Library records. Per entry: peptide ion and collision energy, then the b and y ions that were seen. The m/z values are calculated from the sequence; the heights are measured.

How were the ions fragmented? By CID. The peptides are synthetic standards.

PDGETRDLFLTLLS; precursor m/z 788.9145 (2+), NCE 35
399.151 ... 3 "b4";
433.266 ... 5 "y4";
516.243 ... 2 "b9^2+";
546.350 ... 3 "y5";
572.785 ... 10 "b10^2+";
623.309 ... 44 "b11^2+";
656.300 ... 10 "b6";
679.851 ... 100 "b12^2+";
693.418 ... 2 "y6";
736.393 ... 76 "b13^2+";
771.327 ... 6 "b7";
884.411 ... 11 "b8";
1031.479 ... 13 "b9";
1144.563 ... 27 "b10";
1178.678 ... 3 "y10";
1245.611 ... 13 "b11";
1358.695 ... 8 "b12"

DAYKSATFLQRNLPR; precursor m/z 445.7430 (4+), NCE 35
187.071 ... 6 "b2";
272.172 ... 2 "y2";
299.519 ... 3 "y7^3+";
348.542 ... 9 "y8^3+";
369.177 ... 4 "b7^2+";
382.224 ... 6 "y9^3+";
392.233 ... 8 "y6^2+";
427.891 ... 2 "b11^3+";
434.914 ... 2 "y11^3+";
448.775 ... 2 "y7^2+";
478.230 ... 6 "b4";
499.299 ... 1 "y4";
522.309 ... 17 "y8^2+";
531.967 ... 100 "y13^3+";
555.646 ... 2 "y14^3+";
572.833 ... 9 "y9^2+";
636.299 ... 2 "b6";
651.867 ... 3 "y11^2+";
698.354 ... 1 "b12^2+";
737.346 ... 2 "b7"

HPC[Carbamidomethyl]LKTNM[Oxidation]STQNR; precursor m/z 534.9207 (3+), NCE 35
235.119 ... 16 "b2";
417.220 ... 5 "y3";
508.234 ... 55 "b4";
518.268 ... 8 "y4";
605.300 ... 24 "y5";
684.822 ... 42 "y11^2+";
733.348 ... 100 "y12^2+";
752.336 ... 5 "y6"

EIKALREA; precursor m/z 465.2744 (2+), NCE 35
344.211 ... 50 "y6^2+";
400.753 ... 100 "y7^2+";
420.751 ... 50 "b7^2+";
488.283 ... 33 "y4";
555.350 ... 33 "b5";
559.320 ... 50 "y5";
687.415 ... 17 "y6"

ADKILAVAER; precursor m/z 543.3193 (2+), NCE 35
175.119 ... 4 "y1";
304.162 ... 4 "y2";
315.166 ... 11 "b3";
375.199 ... 15 "y3";
428.250 ... 46 "b4";
450.287 ... 50 "y8^2+";
474.267 ... 19 "y4";
507.801 ... 6 "y9^2+";
612.372 ... 9 "b6";
658.388 ... 100 "y6";
711.440 ... 9 "b7";
771.472 ... 52 "y7";
782.477 ... 4 "b8";
911.520 ... 4 "b9"

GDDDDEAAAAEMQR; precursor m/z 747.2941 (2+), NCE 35
288.083 ... 2 "b3";
303.178 ... 7 "y2";
403.110 ... 4 "b4";
434.218 ... 32 "y3";
518.137 ... 7 "b5";
546.243 ... 7 "y10^2+";
563.261 ... 79 "y4";
603.756 ... 3 "y11^2+";
634.298 ... 97 "y5";
647.179 ... 16 "b6";
661.270 ... 4 "y12^2+";
705.335 ... 100 "y6";
718.216 ... 28 "b7";
776.372 ... 72 "y7";
789.253 ... 39 "b8";
847.409 ... 45 "y8";
860.290 ... 45 "b9";
931.328 ... 43 "b10";
976.452 ... 15 "y9";
1060.370 ... 23 "b11";
1091.479 ... 7 "y10";
1191.411 ... 11 "b12";
1206.505 ... 2 "y11";
1319.469 ... 10 "b13"

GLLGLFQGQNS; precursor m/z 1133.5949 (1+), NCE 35
341.218 ... 2 "b4";
348.151 ... 3 "y3";
405.173 ... 6 "y4";
454.302 ... 14 "b5";
533.231 ... 57 "y5";
601.371 ... 30 "b6";
680.300 ... 73 "y6";
729.429 ... 64 "b7";
786.451 ... 28 "b8";
793.384 ... 14 "y7";
850.405 ... 46 "y8";
914.509 ... 83 "b9";
963.489 ... 92 "y9";
1028.552 ... 100 "b10";
1076.573 ... 2 "y10"

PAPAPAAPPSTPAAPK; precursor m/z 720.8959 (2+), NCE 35
244.166 ... 11 "y2";
266.150 ... 7 "b3";
315.203 ... 2 "y3";
337.187 ... 22 "b4";
433.243 ... 6 "y9^2+";
434.240 ... 5 "b5";
468.761 ... 2 "y10^2+";
483.293 ... 10 "y5";
504.280 ... 5 "y11^2+";
505.277 ... 5 "b6";
552.806 ... 60 "y12^2+";
576.314 ... 32 "b7";
584.340 ... 2 "y6";
588.325 ... 5 "y13^2+";
636.851 ... 78 "y14^2+";
671.372 ... 3 "y7";
672.370 ... 12 "y15^2+";
673.367 ... 12 "b8";
768.425 ... 12 "y8";
857.452 ... 2 "b10";
865.478 ... 100 "y9";
936.515 ... 12 "y10";
958.499 ... 12 "b11";
1007.552 ... 15 "y11";
1104.605 ... 63 "y12";
1126.589 ... 5 "b13";
1175.642 ... 13 "y13";
1197.626 ... 30 "b14";
1272.695 ... 3 "y14"

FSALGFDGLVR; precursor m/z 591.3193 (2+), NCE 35
235.108 ... 4 "b2";
274.187 ... 4 "y2";
306.145 ... 12 "b3";
387.271 ... 2 "y3";
419.229 ... 15 "b4";
438.751 ... 2 "y8^2+";
444.293 ... 10 "y4";
474.269 ... 10 "y9^2+";
476.250 ... 6 "b5";
517.785 ... 2 "y10^2+";
559.320 ... 17 "y5";
623.319 ... 4 "b6";
706.388 ... 23 "y6";
738.346 ... 5 "b7";
763.410 ... 100 "y7";
876.494 ... 22 "y8";
908.451 ... 2 "b9";
947.531 ... 17 "y9";
1007.520 ... 3 "b10";
1034.563 ... 2 "y10"

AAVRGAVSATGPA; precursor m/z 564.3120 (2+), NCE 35
187.108 ... 42 "y2";
244.129 ... 28 "y3";
345.177 ... 32 "y4";
398.251 ... 10 "b4";
416.214 ... 15 "y5";
442.751 ... 2 "b10^2+";
455.272 ... 2 "b5";
471.262 ... 4 "b11^2+";
493.275 ... 4 "y11^2+";
503.246 ... 61 "y6";
519.788 ... 23 "b12^2+";
526.310 ... 15 "b6";
528.793 ... 2 "y12^2+";
602.314 ... 11 "y7";
625.378 ... 88 "b7";
712.410 ... 23 "b8";
730.373 ... 6 "y9";
783.447 ... 61 "b9";
884.495 ... 69 "b10";
886.474 ... 4 "y10";
941.516 ... 100 "b11"

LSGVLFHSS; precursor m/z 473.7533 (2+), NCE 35
193.082 ... 2 "y2";
201.123 ... 34 "b2";
239.108 ... 2 "y4^2+";
258.145 ... 6 "b3";
295.650 ... 2 "y5^2+";
330.141 ... 19 "y3";
345.184 ... 8 "y6^2+";
357.213 ... 45 "b4";
373.695 ... 9 "y7^2+";
377.716 ... 4 "b7^2+";
417.211 ... 10 "y8^2+";
421.232 ... 16 "b8^2+";
590.293 ... 100 "y5";
617.366 ... 9 "b6";
689.362 ... 9 "y6";
746.383 ... 82 "y7";
754.425 ... 9 "b7";
833.415 ... 21 "y8";
841.457 ... 1 "b8"

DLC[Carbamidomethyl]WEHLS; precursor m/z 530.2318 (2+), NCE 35
219.134 ... 3 "y2";
229.118 ... 20 "b2";
243.121 ... 1 "y4^2+";
356.193 ... 19 "y3";
389.149 ... 38 "b3";
416.176 ... 100 "y6^2+";
421.169 ... 3 "b6^2+";
472.718 ... 9 "y7^2+";
477.711 ... 32 "b7^2+";
485.235 ... 28 "y4";
575.228 ... 6 "b4";
671.315 ... 72 "y5";
704.271 ... 11 "b5";
831.345 ... 83 "y6";
841.330 ... 9 "b6";
954.414 ... 10 "b7"